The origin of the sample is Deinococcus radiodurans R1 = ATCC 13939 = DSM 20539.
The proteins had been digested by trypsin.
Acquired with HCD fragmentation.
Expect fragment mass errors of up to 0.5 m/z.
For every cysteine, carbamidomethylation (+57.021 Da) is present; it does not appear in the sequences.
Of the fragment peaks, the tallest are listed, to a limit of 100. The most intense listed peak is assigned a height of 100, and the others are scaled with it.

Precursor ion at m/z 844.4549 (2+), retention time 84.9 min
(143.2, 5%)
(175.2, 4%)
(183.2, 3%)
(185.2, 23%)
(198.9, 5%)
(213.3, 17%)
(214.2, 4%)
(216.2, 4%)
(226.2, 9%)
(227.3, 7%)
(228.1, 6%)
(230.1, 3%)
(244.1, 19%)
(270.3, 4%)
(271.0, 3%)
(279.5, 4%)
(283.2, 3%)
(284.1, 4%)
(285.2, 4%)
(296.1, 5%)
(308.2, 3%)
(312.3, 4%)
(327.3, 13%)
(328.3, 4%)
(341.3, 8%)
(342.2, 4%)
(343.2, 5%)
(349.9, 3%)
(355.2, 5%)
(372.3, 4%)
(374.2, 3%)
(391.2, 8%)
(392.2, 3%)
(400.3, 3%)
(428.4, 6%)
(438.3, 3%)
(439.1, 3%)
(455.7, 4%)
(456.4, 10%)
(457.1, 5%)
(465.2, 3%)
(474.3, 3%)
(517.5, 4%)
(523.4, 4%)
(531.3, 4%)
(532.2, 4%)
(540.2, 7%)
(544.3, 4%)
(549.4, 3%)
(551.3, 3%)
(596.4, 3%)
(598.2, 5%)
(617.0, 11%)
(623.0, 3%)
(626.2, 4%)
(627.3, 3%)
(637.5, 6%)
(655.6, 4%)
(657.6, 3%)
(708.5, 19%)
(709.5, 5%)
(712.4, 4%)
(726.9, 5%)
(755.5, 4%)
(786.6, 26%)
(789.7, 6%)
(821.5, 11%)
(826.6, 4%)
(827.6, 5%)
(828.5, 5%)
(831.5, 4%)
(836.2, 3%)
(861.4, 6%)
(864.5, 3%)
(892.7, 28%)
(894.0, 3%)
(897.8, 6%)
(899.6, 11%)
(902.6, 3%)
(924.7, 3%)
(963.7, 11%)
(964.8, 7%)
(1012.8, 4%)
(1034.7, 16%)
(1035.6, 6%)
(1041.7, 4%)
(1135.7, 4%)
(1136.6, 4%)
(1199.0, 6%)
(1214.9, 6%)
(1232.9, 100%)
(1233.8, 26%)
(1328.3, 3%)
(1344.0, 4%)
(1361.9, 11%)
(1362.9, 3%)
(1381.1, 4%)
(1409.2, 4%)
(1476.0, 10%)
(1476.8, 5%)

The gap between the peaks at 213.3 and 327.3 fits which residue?
The gap amounts to 114.0; the matching residue is asparagine (N) at residue mass 114.0.

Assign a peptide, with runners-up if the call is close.
VINEPTAAALAYGLER
Confidence in the match: 0.99

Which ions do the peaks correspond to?
y1 at 175.2 | a2 at 185.2 | b2 at 213.3 | b3 at 327.3 | a4 at 428.4 | b4 at 456.4 | y12 2+ at 617.0 | y6 or b7-NH3 at 708.5 | y7 at 821.5 | y8 at 892.7 | y9 at 963.7 | y9 iso1 at 964.8 | y10 at 1034.7 | y10 iso1 at 1035.6 | y11 at 1135.7 | y12 at 1232.9 | y12 iso1 at 1233.8 | y13 at 1361.9 | y13 iso1 at 1362.9 | y14 at 1476.0 | y14 iso1 at 1476.8

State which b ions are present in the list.
b2, b3 and b4.

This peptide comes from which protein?
Chaperone protein DnaK (dnaK, Q9RY23), residues 165 to 180.

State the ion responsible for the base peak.
The signal at m/z 1232.9 corresponds to y12, namely the last 12 residues (PTAAALAYGLER), charge 1+.